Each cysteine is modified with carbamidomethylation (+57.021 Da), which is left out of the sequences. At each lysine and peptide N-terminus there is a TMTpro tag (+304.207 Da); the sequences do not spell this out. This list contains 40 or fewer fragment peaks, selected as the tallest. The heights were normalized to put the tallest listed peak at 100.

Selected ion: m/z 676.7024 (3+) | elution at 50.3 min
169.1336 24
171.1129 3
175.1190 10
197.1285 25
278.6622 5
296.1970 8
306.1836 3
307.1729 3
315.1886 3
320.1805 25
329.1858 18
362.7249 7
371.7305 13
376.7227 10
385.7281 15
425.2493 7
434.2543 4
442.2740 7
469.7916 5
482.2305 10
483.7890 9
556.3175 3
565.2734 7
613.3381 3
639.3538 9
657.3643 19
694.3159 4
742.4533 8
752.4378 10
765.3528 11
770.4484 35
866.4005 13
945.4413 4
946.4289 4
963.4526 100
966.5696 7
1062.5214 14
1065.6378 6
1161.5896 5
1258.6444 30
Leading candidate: HGGTIPVVPTAEFQDR [0.99]
Formula: C84[13C]7H143N23[15N]2O27
Precursor error: +4.6 ppm
Matched intensity: 92%
Backbone bonds with an ion: 12 of 15
Protein match: Glutamate dehydrogenase 1, mitochondrial (Glud1, P26443)
Protein positions: 481-496
Organism: Mus musculus
Observed mass: 2027.085 Da
Residues the ladder does not order: F13-D15
Ion assignments: 175.1190 y1 +R | 565.2734 y4 +FQD | 694.3159 y5 +E | 765.3528 y6 +A | 866.4005 y7 +T | 963.4526 y8 +P | 482.2305 y8(2+) | 1062.5214 y9 +V | 1161.5896 y10 +V | 1258.6444 y11 +P | 442.2740 b1 +H | 556.3175 b3 +GG | 278.6622 b3(2+) | 657.3643 b4 +T | 329.1858 b4(2+) | 770.4484 b5 +I | 385.7281 b5(2+) | 434.2543 b6(2+) +P | 966.5696 b7 +V | 483.7890 b7(2+) | 1065.6378 b8 +V | 945.4413 y8-18 | 946.4289 y8-17 | 639.3538 b4-18 | 320.1805 b4-18(2+) | 752.4378 b5-18 | 376.7227 b5-18(2+) | 425.2493 b6-18(2+) | 742.4533 a5 | 169.1336 int PV-28 | 197.1285 int PV | 296.1970 int PVV

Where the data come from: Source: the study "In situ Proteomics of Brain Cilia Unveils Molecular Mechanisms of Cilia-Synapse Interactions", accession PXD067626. The sample was prepared from Mus musculus. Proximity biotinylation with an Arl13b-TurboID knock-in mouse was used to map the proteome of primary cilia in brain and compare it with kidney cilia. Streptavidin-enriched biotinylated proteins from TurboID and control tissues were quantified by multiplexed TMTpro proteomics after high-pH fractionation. Experimental condition: extract: streptavidin-enriched biotinylated proteins; fraction: fraction 7. Protease for the digest: trypsin. Fragmentation | HCD.